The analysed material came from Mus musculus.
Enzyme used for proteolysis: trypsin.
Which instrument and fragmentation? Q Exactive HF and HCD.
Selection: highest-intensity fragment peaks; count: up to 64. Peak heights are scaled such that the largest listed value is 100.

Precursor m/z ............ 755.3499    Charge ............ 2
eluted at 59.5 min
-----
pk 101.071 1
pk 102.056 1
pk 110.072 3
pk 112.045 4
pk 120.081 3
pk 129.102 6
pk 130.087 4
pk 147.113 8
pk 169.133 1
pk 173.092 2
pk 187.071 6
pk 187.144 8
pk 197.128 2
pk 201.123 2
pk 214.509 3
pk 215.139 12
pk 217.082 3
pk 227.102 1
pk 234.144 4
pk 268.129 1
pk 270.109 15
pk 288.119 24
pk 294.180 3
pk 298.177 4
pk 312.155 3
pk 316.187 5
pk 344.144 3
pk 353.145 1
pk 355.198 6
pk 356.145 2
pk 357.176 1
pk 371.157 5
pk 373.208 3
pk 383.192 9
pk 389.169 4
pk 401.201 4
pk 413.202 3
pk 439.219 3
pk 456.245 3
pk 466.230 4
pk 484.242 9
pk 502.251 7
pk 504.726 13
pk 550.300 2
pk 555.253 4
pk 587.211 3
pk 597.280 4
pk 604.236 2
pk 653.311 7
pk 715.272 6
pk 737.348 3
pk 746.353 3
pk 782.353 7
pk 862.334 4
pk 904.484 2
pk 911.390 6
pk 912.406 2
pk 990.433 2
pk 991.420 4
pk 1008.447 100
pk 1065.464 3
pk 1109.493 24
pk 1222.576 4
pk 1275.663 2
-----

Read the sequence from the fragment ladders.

The precursor at m/z 755.3499 with charge 2+ has a neutral mass of 1508.685 Da.

y series from the C-terminal end, starting value H2O + H+ (19.018):
y1 147.113: +128.095 = K
y2 294.180: +147.067 = F
y4 550.300: +256.120 = possibly Q + Q
y5 653.311: +103.011 = C
y6 782.353: +129.042 = E
y7 911.390: +129.037 = E
y8 1008.447: +97.057 = P
y9 1109.493: +101.046 = T
y10 1222.576: +113.083 = L/I
Last y ion to MH+: 287.12 = a gap, perhaps T + W

For the b series, read from the N-terminus and start from a proton (1.007):
b ion 187.071: +186.064 = a gap, perhaps W, or A + D, or E + G
b ion 288.119: +101.048 = T
b ion 401.201: +113.082 = L/I
b ion 502.251: +101.050 = T

Sequence with mass gaps: [186.064]TLTPEEC[256.120]FK. I and L are not distinguished.

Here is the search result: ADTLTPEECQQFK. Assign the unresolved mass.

AD weighs 186.064, for the gap of 186.064.
QQ weighs 256.117, for the gap of 256.120.
Its calculated mass is 1508.682 Da, and the precursor gives 1508.685.

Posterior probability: 0.99
Peak assignments:
y1	147.11
y2	294.18
y4	550.30
y5	653.31
y6	782.35
y7	911.39
y8	1008.45
y8^2	504.73
y9	1109.49
y9^2	555.25
y10	1222.58
b2	187.07
b3	288.12
b4	401.20
b5	502.25
y1-H2O	129.10
y1-NH3	130.09
y8-H2O	990.43
y8-NH3	991.42
b3-H2O	270.11
b4-H2O	383.19
b5-H2O	484.24
a4	373.21
internal-TL-CO	187.14
internal-TL-H2O	197.13
internal-TL	215.14
internal-DT	217.08
internal-PE	227.10
internal-TLT-H2O	298.18
internal-TLT	316.19
internal-PEE	356.15
internal-PEECQ	587.21
internal-PEECQQ	715.27
imm Q	101.07
imm E	102.06
imm F	120.08